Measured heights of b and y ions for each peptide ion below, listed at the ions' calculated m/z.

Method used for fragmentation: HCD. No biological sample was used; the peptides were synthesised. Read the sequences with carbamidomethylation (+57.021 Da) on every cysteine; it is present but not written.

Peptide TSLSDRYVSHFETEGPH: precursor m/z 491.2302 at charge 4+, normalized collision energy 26
156.077,17 <y1>
189.087,15 <b2>
253.130,6 <y2>
310.151,4 <y3>
408.680,2 <y7++>
439.194,1 <y4>
477.209,3 <y8++>
486.897,3 <y12+++>
520.725,2 <y9++>
525.239,3 <y13+++>
540.241,7 <y5>
554.250,37 <y14+++>
573.781,1 <b10++>
591.945,100 <y15+++>
620.955,77 <y16+++>
669.284,6 <y6>
816.352,6 <y7>
830.871,3 <y14++>

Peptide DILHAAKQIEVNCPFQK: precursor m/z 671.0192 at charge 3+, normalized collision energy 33
147.113,55 <y1>
229.118,50 <b2>
240.134,10 <b4++>
439.248,18 <b8++>
479.261,36 <b4>
495.790,12 <b9++>
519.293,100 <y4>
550.298,42 <b5>
621.336,50 <b6>
679.323,17 <y5>
749.430,15 <b7>
766.898,13 <y13++>
793.366,75 <y6>
835.428,47 <y14++>
892.435,70 <y7>
1021.477,59 <y8>
1119.616,27 <b10>
1134.561,19 <y9>

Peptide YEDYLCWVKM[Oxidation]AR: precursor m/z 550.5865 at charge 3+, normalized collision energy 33
175.119,10 <y1>
246.156,12 <y2>
293.113,45 <b2>
310.681,2 <y5++>
393.191,22 <y3>
403.721,12 <y6++>
408.140,38 <b3>
483.736,65 <y7++>
521.286,42 <y4>
540.278,53 <y8++>
620.355,37 <y5>
621.810,43 <y9++>
679.323,100 <y10++>
743.844,50 <y11++>
806.434,37 <y6>
966.465,37 <y7>
1079.549,8 <y8>

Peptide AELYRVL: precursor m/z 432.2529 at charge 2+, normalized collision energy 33
132.102,3 <y1>
201.087,38 <b2>
231.170,1 <y2>
314.171,1 <b3>
332.213,2 <y5++>
387.271,13 <y3>
550.335,71 <y4>
633.336,4 <b5>
663.419,100 <y5>
792.461,13 <y6>

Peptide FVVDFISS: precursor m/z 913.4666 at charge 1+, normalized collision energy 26
193.082,3 <y2>
247.144,29 <b2>
306.166,6 <y3>
346.213,12 <b3>
453.234,5 <y4>
461.239,59 <b4>
568.261,3 <y5>
608.308,100 <b5>
667.330,6 <y6>
721.392,51 <b6>
808.424,17 <b7>